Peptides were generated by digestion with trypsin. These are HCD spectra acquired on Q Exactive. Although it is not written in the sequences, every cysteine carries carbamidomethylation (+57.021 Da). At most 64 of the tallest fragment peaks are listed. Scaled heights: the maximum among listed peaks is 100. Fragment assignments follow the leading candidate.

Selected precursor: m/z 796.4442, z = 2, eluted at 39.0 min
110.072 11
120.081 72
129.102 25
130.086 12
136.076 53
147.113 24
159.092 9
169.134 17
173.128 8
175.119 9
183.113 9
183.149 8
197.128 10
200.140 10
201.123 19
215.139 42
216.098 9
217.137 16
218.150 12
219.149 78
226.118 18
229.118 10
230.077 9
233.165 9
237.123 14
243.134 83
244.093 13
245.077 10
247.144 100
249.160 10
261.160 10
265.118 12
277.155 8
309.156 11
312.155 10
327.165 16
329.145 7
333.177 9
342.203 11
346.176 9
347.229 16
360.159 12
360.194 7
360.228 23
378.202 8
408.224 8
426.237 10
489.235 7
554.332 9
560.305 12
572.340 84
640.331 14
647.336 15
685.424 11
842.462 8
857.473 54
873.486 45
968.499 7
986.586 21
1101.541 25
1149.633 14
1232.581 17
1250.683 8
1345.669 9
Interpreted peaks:
147.113,y1 +K
347.229,y3 +TV
572.340,y5 +PQ
685.424,y6 +L
873.486,y8 +GM
1149.633,y10 +YL
1250.683,y11 +T
243.134,b2 +LE
342.203,b3 +V
129.102,y1-H2O
130.086,y1-NH3
554.332,y5-H2O
215.139,a2
309.156,internal PQT-H2O
327.165,internal PQT
360.194,internal TYL-H2O
378.202,internal TYL
426.237,internal PQTV
136.076,immonium Y
Leading candidate: LEVTYLGMLPQTVK
Confidence: 99%
Calculated mass: 1590.8691 Da
Precursor error: +3.0 ppm
Explained intensity: 38%
Bond coverage: 8 of 13
Stretches of unproven order: L1-E2, Y5-L6, G7-M8, P10-Q11, T12-V13